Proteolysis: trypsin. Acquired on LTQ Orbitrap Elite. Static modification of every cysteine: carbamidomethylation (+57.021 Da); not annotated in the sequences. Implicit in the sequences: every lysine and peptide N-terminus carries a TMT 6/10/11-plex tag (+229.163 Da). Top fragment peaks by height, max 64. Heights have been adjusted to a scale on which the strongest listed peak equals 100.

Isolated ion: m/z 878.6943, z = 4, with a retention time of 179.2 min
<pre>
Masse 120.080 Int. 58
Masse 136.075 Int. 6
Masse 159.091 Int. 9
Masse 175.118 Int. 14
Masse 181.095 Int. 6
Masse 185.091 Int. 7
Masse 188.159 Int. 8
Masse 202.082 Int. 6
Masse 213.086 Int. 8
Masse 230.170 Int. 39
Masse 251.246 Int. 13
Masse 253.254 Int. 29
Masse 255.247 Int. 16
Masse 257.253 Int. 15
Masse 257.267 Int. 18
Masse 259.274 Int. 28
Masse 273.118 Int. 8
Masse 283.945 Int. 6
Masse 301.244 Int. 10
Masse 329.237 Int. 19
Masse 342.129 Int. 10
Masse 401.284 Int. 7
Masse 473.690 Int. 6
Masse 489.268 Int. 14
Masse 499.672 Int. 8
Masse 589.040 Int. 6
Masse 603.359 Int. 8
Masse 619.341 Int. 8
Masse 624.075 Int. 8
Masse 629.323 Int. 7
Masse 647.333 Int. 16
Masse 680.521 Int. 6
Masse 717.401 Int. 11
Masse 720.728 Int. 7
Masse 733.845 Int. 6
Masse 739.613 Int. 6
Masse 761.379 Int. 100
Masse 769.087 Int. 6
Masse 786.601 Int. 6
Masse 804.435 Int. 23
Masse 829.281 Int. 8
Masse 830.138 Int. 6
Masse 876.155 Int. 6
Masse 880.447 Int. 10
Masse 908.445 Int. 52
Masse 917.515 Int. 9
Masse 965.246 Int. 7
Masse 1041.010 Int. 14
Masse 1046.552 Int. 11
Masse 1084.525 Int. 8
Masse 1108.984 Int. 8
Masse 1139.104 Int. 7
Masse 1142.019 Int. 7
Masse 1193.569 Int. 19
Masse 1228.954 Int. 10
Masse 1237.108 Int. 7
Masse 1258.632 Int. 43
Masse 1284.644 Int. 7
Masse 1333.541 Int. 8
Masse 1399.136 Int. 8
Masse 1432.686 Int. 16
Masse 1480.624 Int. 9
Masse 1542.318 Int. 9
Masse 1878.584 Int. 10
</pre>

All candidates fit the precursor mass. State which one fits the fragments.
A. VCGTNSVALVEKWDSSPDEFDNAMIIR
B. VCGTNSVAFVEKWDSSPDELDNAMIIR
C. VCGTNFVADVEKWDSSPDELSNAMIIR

C (VCGTNFVADVEKWDSSPDELSNAMIIR).

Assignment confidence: high, 99%
Fragment matches: 175.118 -> y1, 401.284 -> y3, 603.359 -> y5, 717.401 -> y6, 804.435 -> y7, 917.515 -> y8, 1046.552 -> y9, 1258.632 -> y11, 1432.686 -> y13, 329.237 -> b1, 489.268 -> b2, 647.333 -> b4, 761.379 -> b5, 908.445 -> b6, 1193.569 -> b9, 629.323 -> b4-18, 301.244 -> a1, 619.341 -> a4, 880.447 -> a6, 185.091 -> int. SP, 202.082 -> int. SN, 213.086 -> int. PD, 273.118 -> int. GTN, 342.129 -> int. PDE, 120.080 -> immonium F, 159.091 -> immonium W, 230.170 -> tag ion